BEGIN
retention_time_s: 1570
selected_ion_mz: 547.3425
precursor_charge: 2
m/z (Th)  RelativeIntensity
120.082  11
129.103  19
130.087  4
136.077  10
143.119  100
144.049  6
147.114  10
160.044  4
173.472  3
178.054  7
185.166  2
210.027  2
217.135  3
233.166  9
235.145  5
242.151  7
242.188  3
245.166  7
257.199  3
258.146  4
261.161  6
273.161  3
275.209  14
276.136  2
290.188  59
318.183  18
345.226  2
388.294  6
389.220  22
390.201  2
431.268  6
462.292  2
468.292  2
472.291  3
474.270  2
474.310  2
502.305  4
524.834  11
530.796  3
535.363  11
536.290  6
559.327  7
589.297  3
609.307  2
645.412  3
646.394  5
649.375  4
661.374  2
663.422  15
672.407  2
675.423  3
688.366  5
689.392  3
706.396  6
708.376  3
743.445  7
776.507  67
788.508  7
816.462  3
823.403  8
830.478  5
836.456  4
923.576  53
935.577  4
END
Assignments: y1 147.114 | y2 275.209 | y3 388.294 | y4 535.363 | y5 663.422 | y6 776.507 | y7 923.576 | y7 2+ 462.292 | b2 318.183 | b3 431.268 | b4 559.327 | b5 706.396 | y1-H2O 129.103 | y1-NH3 130.087 | y2-H2O 257.199 | y5-NH3 646.394 | a1 143.119 | a2 290.188 | int FL-CO 233.166 | int LQ 242.151 | int IK 242.188 | int FL 261.161 | int QF 276.136 | int FLQ 389.220 | int LQFI 502.305 | int FLQF 536.290 | imm F 120.082
Call: [Carbamidomethyl]-LFLQFIKK
Chance of being right: 85%
Error: +0.8 ppm; Share of listed intensity explained: 76%; Backbone bonds with an ion: 7 of 7; Measured neutral mass: 1092.670 Da; Stretches of unproven order: none

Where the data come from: The origin of the sample is Candidatus Kuenenia stuttgartensis. French press lysis, SEC (Superdex 200, 100 mM ammonium bicarbonate), GAPDH internal standard, DTT/IAA, trypsin digestion, C18 desalting, nano-LC-MS/MS on Orbitrap Fusion, 60 min gradient. Sample details: run type: fraction series; strain: CSTR1; material: cell extract; extract: size exclusion fraction F18 (0.5 mL); fraction: F18. The peptides result from digestion with trypsin. Precursors were fragmented using HCD; instrument: Orbitrap Fusion.